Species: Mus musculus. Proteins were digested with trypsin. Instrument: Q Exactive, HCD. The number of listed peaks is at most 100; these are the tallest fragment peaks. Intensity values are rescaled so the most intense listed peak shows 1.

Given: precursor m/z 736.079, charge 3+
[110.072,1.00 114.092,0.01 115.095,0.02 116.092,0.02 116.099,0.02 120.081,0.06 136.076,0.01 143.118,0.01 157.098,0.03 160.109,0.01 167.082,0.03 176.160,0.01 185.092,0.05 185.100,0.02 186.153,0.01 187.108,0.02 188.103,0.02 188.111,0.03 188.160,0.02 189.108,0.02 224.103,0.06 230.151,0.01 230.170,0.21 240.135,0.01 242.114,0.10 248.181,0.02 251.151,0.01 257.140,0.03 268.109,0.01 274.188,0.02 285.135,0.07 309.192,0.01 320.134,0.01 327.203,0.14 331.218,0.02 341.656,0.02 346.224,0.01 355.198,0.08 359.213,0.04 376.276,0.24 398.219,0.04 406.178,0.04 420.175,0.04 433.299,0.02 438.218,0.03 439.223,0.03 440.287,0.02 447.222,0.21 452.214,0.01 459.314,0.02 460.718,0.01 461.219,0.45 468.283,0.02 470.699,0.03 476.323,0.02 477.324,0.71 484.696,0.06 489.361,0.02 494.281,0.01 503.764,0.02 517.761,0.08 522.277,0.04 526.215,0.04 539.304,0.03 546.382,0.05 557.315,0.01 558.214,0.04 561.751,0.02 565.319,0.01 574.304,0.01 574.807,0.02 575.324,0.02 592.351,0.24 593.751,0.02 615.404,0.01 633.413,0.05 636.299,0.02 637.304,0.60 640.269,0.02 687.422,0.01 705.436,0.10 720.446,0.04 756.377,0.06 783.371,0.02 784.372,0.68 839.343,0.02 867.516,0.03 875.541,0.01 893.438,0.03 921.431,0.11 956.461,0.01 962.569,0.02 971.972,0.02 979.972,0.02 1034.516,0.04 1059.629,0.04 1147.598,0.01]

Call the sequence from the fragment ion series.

The neutral mass is 2205.215 Da for the 3+ precursor at m/z 736.079.

Start at 19.018 (water plus a proton) and follow the y series from the C-terminus:
y1 376.276: +357.258 = K(+229.16)
y2 477.324: +101.048 = T
y3 592.351: +115.027 = tentatively D
y4 705.436: +113.085 = L/I
y6 875.541: +170.105 = possibly A + V, or G + L/I
y7 962.569: +87.028 = S
y8 1059.629: +97.060 = P
The gap from the last y ion to the whole peptide (MH+) is 1146.59, which corresponds to a gap (residues unknown)

The b ions, taken from the N-terminus, build up from a proton (1.007):
b1 359.213: +358.206 = E with the terminal +229.16
b2 522.277: +163.064 = Y
b3 637.304: +115.027 = D
b4 784.372: +147.068 = F
b5 921.431: +137.059 = H
b6 1034.516: +113.085 = L/I
b7 1147.598: +113.082 = L/I

Partial sequence: (+229.16)-EYDFHLLPS(170.105 Da)L(115.027 Da)TK(+229.16). I and L are not distinguished.

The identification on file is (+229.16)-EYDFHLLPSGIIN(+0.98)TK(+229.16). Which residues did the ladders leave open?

The gap of 170.105 is GI, calculated 170.106.
The gap of 115.027 is N(+0.98), calculated 115.027.
The whole peptide comes to 2205.209 Da, against 2205.215 measured.

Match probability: 99%
Matched peaks:
y1 376.276
y2 477.324
y3 592.351
y4 705.436
y6 875.541
y7 962.569
y8 1059.629
b1 359.213
b2 522.277
b3 637.304
b4 784.372
b5 921.431
b5(2+) 461.219
b6 1034.516
b6(2+) 517.761
b7 1147.598
b7(2+) 574.304
y2-H2O 459.314
y3-NH3 575.324
y4-H2O 687.422
b5-H2O(2+) 452.214
a1 331.218
a2 494.281
a4 756.377
a5 893.438
int PS-CO 157.098
int PS-H2O 167.082
int PS 185.092
int PSG-H2O 224.103
int PSG 242.114
int HL 251.151
int FH-CO 257.140
int FH 285.135
int LPSG 355.198
int FHL 398.219
int PSGII 468.283
imm. H 110.072
imm. F 120.081
imm. Y 136.076
tag ion 230.170
b7(2+) M+1 574.807